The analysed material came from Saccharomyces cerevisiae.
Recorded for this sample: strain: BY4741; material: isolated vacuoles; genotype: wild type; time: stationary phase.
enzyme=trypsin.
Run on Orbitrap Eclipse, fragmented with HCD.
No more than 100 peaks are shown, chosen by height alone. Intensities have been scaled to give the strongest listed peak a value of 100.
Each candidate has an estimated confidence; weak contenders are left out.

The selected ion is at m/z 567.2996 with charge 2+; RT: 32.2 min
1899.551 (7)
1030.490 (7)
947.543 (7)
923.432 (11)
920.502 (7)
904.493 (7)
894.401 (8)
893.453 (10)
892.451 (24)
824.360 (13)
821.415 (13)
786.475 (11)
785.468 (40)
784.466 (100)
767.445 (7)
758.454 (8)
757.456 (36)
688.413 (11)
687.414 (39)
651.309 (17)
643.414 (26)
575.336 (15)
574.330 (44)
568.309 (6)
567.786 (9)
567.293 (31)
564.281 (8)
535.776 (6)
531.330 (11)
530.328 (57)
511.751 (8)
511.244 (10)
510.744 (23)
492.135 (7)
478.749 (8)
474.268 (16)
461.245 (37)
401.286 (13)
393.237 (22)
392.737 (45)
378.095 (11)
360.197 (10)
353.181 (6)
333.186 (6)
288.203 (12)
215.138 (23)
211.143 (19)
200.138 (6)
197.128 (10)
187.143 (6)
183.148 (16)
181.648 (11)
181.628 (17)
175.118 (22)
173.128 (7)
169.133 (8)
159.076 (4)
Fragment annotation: a2 (159.076), y1 (175.118), internal PL-CO (183.148), internal LT-CO (187.143), internal LT-H2O (197.128), internal PL (211.143), internal LT (215.138), y3 (360.197), y7^2+ (392.737), y7^2+ M+1 (393.237), y4 (461.245), y8^2+ (474.268), y5 (574.330), y5 M+1 (575.336), y6 (687.414), y6 M+1 (688.413), y7-NH3 (767.445), y7 (784.466), y7 M+1 (785.468), y7 M+2 (786.475)
Proposed peptides:
1. ADYPLLTGQR (confidence 99%)
Modified residues: none | Calculated monoisotopic mass: 1132.5877 Da | Intensity explained: 51% | Bonds covered: 7 of 9 | Protein match: V-type proton ATPase catalytic subunit A (VMA1, P17255) | Protein positions: 230-239 | Species: Saccharomyces cerevisiae | Neutral mass: 1132.585 Da